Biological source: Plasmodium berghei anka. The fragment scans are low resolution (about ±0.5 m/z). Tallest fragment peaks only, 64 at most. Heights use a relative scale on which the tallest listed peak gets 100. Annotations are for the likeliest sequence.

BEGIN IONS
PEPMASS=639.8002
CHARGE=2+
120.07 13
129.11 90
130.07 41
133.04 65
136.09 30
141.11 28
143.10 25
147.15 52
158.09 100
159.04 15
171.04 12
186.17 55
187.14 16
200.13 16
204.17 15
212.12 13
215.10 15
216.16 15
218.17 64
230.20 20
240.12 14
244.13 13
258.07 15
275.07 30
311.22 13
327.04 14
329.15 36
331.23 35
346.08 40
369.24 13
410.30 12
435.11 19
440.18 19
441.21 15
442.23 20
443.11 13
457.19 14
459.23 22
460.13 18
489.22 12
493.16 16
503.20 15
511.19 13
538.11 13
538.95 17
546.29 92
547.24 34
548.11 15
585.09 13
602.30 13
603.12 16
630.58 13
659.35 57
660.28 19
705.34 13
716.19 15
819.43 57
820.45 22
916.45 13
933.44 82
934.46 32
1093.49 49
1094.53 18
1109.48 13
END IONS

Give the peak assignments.
y(1) +K 147.15; y(2) +A 218.17; y(3) +I 331.23; y(4) +Q 459.23; y(5) +S 546.29; y(6) +L 659.35; y(7) +C[+57.0215] 819.43; y(7)^2 410.30; y(8) +N 933.44; y(9) +C[+57.0215] 1093.49; b(2) +NA 186.17; b(3) +C[+57.0215] 346.08; b(4) +N 460.13; y(1)-H2O 129.11; y(2)-H2O 200.13; y(8)-NH3 916.45; b(3)-NH3 329.15; b(5)-NH3 603.12; b(6)-NH3 716.19; a(2) 158.09; y(4)-NH3 or b(4)-H2O 442.23; y(5) 13C 547.24; y(6) 13C 660.28; y(7) 13C 820.45; y(8) 13C 934.46; y(9) 13C 1094.53

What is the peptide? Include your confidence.
NAC[+57.0215]NC[+57.0215]LSQIAK [confident, 99%]

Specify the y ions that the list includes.
y1, y2, y3, y4, y5, y6, y7, y8 and y9.

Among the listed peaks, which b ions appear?
b2, b3 and b4.

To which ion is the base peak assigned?
Peak m/z 158.09 -> a(2): the first 2 residues (NA), charge 1+, minus CO.

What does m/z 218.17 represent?
For m/z 218.17, the assignment is y(2): the last 2 residues (AK), charge 1+.